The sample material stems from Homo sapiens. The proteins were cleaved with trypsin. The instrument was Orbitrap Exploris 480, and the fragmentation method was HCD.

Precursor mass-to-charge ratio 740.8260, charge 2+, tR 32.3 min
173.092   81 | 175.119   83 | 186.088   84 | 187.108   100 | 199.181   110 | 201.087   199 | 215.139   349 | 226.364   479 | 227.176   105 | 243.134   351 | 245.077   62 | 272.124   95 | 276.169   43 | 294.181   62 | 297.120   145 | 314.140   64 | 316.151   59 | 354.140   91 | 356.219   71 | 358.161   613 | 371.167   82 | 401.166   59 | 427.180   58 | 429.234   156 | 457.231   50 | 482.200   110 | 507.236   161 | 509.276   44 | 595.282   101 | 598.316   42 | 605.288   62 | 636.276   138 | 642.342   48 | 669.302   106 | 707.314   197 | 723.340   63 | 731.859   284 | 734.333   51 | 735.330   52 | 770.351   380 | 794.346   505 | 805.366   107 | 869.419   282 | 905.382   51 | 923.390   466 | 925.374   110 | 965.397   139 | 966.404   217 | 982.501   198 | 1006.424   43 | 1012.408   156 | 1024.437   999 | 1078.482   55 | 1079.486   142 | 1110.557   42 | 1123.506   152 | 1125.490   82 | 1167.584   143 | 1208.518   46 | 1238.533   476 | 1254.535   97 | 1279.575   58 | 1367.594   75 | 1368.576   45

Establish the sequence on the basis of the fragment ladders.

The neutral mass calculated from the precursor m/z 740.8260 and charge 2+ is 1479.637 Da.

y ions read from the C-terminal end; the starting point is water plus a proton (19.018):
y1 175.119: +156.101 = R
y(n) 507.236: +332.117 = unidentified residues
y(n) 636.276: +129.040 = E
y(n) 707.314: +71.038 = A
y(n) 794.346: +87.032 = S
y(n) 923.390: +129.044 = E
y(n) 1024.437: +101.047 = T
y(n) 1123.506: +99.069 = V
y(n) 1238.533: +115.027 = D
Remainder from the last y ion to MH+: 242.11 = a gap (could be E + L/I, or N + Q, in either order)

b ladder as read from the N-terminus, with a proton (1.007) as the base:
b2 243.134: +242.127 = a gap (could be E + L/I, or K + N, in either order)
b3 358.161: +115.027 = D
b4 457.231: +99.070 = V

Result: [gap 242.127]DVTESAE[gap 332.117]R, incomplete where a mass is shown.

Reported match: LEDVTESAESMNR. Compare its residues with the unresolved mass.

242.127: LE, 242.127 by calculation
332.117: SMN, 332.115 by calculation
Whole peptide: calculated 1479.651 Da, measured 1479.637.

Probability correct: 0.90
Fragment ions:
173.092	int(AE-CO)
175.119	y1
201.087	int(AE)
215.139	a2
243.134	b2
245.077	int(ED)
316.151	int(DVT)
358.161	b3
429.234	a4
457.231	b4
507.236	y4
636.276	y5
707.314	y6
794.346	y7
905.382	y8-H2O
923.390	y8
1006.424	y9-H2O
1024.437	y9
1123.506	y10
1238.533	y11